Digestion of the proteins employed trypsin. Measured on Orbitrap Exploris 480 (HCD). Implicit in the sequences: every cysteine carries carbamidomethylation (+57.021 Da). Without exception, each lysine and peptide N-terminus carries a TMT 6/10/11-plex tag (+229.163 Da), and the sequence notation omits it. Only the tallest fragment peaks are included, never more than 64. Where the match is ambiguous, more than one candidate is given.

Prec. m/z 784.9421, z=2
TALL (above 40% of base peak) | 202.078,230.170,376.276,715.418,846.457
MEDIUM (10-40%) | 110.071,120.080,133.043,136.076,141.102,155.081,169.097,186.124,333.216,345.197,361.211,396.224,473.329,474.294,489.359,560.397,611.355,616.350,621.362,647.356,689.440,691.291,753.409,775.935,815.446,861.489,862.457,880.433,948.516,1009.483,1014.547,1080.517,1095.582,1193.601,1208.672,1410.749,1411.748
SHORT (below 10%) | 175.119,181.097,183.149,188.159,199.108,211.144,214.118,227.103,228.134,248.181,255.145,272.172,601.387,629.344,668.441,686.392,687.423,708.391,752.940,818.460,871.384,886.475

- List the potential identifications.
  MLFSGDEALK [near certain]

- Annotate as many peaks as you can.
  intact tag 230.17, y_1 376.28, b_1 361.21, b_2 474.29, y_7 948.52, y_8 1095.58, y_4 689.44, b_6 880.43, b_3 621.36, y_9 1208.67, imm F 120.08, parent-H2O²⁺ 775.94, b_8 1080.52, a_1 333.22, y_2 489.36, y_3 560.40, b_9 1193.60, b_7 1009.48, y_6 861.49, b_4 708.39

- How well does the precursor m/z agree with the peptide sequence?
  Expected m/z 784.9416; deviation +0.7 ppm.

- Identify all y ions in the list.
  y1, y2, y3, y4, y6, y7, y8 and y9.